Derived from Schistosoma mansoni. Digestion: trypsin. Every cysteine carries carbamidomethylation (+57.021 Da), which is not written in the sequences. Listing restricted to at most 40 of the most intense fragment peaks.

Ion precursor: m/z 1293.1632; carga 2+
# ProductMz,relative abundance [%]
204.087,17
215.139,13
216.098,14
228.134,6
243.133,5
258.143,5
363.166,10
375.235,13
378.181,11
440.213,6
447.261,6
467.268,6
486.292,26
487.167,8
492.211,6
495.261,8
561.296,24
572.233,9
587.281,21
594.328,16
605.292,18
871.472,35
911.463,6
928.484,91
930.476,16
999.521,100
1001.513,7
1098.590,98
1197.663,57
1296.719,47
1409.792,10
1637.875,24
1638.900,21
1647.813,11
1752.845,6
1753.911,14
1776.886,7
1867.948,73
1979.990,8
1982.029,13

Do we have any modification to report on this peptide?
No modification to report.

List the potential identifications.
EITNFIDDGGNLVVVAGPNVGESIR
Reliability: near certain
Close rivals: none

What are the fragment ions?
a2+	215.139
int TN	216.098
int NL	228.134
b2+	243.133
int TNF	363.166
y3+	375.235
b4-H2O+	440.213
y5+	561.296
b5-H2O+	587.281
b5+	605.292
y8+	871.472
y9-NH3+	911.463
y9+	928.484
y10+	999.521
y11+	1098.590
y12+	1197.663
y13+	1296.719
y14+	1409.792
y17+	1637.875
y19+	1867.948

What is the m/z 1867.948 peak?
The peak at m/z 1867.948 belongs to y19+, i.e. the last 19 residues (DDGGNLVVVAGPNVGESIR), charge 1+.

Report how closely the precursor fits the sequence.
m/z calculated: 1293.1639. Resulting error: -0.6 ppm.